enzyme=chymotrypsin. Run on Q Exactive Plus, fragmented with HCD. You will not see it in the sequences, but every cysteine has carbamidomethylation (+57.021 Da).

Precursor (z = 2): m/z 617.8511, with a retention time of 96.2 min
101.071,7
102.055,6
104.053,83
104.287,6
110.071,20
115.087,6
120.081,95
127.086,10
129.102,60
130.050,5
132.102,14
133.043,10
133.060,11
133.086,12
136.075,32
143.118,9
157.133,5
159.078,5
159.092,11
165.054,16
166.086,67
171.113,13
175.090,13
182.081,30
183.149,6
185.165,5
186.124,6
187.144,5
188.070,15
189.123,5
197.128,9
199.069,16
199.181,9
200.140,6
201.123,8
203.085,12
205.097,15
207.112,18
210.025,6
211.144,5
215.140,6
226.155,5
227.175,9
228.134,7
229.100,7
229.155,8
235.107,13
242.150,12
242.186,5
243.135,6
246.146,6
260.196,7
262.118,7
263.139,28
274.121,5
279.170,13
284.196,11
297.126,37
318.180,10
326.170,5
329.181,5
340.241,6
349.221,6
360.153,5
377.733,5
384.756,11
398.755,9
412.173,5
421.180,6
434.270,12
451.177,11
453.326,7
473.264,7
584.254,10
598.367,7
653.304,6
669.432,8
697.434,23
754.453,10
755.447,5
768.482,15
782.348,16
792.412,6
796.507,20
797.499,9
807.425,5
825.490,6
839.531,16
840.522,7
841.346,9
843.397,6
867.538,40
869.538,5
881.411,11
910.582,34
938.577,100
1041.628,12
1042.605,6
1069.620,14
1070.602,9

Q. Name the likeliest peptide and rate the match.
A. ITRINVVAAMF, almost certain

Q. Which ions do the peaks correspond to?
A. 166.086 y1+; 297.126 y2+; 215.140 b2+; 598.367 b5+; 697.434 b6+; 349.221 b6++; 796.507 b7+; 398.755 b7++; 867.538 b8+; 434.270 b8++; 938.577 b9+; 1069.620 b10+; 197.128 b2-H2O+; 187.144 a2+; 910.582 a9+; 1041.628 a10+; 242.150 internal VAA; 274.121 internal AAM; 104.053 imm. M; 120.081 imm. F

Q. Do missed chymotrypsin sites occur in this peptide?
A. There are none.